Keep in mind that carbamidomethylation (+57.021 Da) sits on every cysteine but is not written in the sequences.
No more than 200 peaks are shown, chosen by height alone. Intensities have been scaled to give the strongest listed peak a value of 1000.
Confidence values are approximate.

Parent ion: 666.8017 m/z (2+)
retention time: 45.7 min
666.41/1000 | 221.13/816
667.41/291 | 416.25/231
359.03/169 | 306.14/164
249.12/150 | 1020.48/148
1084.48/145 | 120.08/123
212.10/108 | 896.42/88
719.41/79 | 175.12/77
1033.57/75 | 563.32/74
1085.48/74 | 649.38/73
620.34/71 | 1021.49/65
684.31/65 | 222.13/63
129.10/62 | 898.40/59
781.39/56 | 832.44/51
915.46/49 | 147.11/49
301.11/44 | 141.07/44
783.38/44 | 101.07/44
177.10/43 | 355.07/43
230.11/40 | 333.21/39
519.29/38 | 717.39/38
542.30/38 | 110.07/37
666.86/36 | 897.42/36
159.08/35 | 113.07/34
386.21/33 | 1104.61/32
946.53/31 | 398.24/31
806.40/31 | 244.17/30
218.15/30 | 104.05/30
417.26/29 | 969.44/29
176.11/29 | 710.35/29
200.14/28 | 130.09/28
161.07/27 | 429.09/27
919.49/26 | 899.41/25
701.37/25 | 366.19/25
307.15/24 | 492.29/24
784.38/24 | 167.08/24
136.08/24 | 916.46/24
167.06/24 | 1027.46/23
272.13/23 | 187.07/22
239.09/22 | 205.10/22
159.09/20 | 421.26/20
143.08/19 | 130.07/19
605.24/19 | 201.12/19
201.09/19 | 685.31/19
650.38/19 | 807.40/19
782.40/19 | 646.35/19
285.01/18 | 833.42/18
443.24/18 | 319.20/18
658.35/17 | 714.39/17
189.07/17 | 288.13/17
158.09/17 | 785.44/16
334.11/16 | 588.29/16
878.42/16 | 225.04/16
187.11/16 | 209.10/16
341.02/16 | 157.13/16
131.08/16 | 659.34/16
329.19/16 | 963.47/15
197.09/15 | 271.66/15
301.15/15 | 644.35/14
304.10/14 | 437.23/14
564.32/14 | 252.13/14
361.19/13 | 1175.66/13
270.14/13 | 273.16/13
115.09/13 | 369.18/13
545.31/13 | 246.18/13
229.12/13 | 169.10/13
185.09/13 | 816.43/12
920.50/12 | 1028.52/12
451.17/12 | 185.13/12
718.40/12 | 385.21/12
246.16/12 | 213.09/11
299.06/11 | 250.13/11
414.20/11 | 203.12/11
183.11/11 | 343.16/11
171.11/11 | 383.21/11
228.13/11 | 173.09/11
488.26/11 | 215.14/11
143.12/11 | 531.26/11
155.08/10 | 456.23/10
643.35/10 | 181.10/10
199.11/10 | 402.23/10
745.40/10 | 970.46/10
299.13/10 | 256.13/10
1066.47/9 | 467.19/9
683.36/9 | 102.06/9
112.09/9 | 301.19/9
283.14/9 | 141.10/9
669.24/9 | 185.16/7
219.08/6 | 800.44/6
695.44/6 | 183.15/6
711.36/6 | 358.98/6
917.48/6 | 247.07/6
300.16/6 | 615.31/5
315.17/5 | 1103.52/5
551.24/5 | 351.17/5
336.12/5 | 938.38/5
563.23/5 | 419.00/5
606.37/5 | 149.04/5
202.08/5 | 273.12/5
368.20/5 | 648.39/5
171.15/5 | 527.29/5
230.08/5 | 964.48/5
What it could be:
  TFGMDAM(ox)FPTAK (confidence 99%)
Formula: C59H89N13O18S2
Calculated mass: 1331.5890 Da
Explained intensity: 42%
Bonds covered: 10 of 11
Source protein: Pyruvate dehydrogenase E1 component (aceE, Q0RFQ0)
Location: 547-558
Species: Frankia alni
Observed mass: 1331.589 Da
Order taken from the database: T1-F2
Explained peaks: 147.11 [y(1)]; 218.15 [y(2)]; 319.20 [y(3)]; 416.25 [y(4)]; 563.32 [y(5)]; 710.35 [y(6)]; 781.39 [y(7)]; 896.42 [y(8)]; 1027.46 [y(9)]; 1084.48 [y(10)]; 249.12 [b(2)]; 306.14 [b(3)]; 129.10 [y(1)-H2O]; 130.09 [y(1)-NH3]; 200.14 [y(2)-H2O]; 201.12 [y(2)-NH3]; 301.19 [y(3)-H2O]; 398.24 [y(4)-H2O]; 545.31 [y(5)-H2O]; 646.35 [y(6)-CH4SO]; 717.39 [y(7)-CH4SO]; 963.47 [y(9)-CH4SO]; 1020.48 [y(10)-CH4SO]; 1066.47 [y(10)-H2O]; 288.13 [b(3)-H2O]; 605.24 [b(6)-H2O]; 221.13 [a(2)]; 155.08 [internal-TA-H2O]; 159.08 [internal-DA-CO]; 161.07 [internal-GM-CO]; 171.11 [internal-PT-CO]; 173.09 [internal-TA]; 177.10 [internal-FG-CO]; 181.10 [internal-PT-H2O]; 187.07 [internal-DA]; 189.07 [internal-GM]; 199.11 [internal-PT]; 205.10 [internal-FG]; 219.08 [internal-AM(ox)]; 247.07 [internal-MD]; 252.13 [internal-PTA-H2O]; 270.14 [internal-PTA]; 304.10 [internal-GMD]; 334.11 [internal-DAM(ox)]; 451.17 [internal-FGMD]; 104.05 [imm. M]; 120.08 [imm. F]; 222.13 [a(2) iso1]; 250.13 [b(2) iso1]; 307.15 [b(3) iso1]; 417.26 [y(4) iso1]; 564.32 [y(5) iso1]; 711.36 [y(6) iso1]; 718.40 [y(7)-CH4SO iso1]; 897.42 [y(8) iso1]; 964.48 [y(9)-CH4SO iso1]; 1021.49 [y(10)-CH4SO iso1]; 1085.48 [y(10) iso1]

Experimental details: In terms of species, the sample is from Frankia alni ACN14a. Experimental condition: strain: ACN14a. The peptides result from digestion with trypsin. Instrument | Q Exactive.